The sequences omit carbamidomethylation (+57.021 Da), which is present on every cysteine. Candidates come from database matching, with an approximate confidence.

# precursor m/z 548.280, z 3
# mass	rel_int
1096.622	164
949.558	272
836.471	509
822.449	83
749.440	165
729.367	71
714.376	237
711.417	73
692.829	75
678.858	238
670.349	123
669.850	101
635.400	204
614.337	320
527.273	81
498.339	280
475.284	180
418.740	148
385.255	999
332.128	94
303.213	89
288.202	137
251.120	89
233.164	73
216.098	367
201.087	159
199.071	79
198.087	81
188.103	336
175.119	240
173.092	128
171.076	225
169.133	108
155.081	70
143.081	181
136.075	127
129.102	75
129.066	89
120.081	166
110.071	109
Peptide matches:
1. NTAEMFLSNHIPLR 0.90
PTMs: none | Calculated monoisotopic mass: 1641.8297 Da | Intensity explained: 80% | Source protein: UDP-glucose:glycoprotein glucosyltransferase 1 (UGGT1, Q9NYU2) | Protein positions: 515-528 | Species: Homo sapiens | Precursor neutral mass: 1641.818 Da
Ions assigned: 110.071 is H immonium, 120.081 is F immonium, 155.081 is int(TA-H2O), 173.092 is int(TA), 175.119 is y1, 188.103 is a2, 198.087 is b2-H2O, 199.071 is b2-NH3, 201.087 is int(AE), 216.098 is b2, 288.202 is y2, 332.128 is int(AEM), 385.255 is y3, 418.740 is y7++, 475.284 is y8++, 498.339 is y4, 614.337 is y10++, 635.400 is y5, 669.850 is y11-H2O++, 670.349 is y11-NH3++, 678.858 is y11++, 714.376 is y12++, 749.440 is y6, 836.471 is y7, 949.558 is y8, 1096.622 is y9

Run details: The biological material was derived from Homo sapiens. Precursor fragmentation: HCD.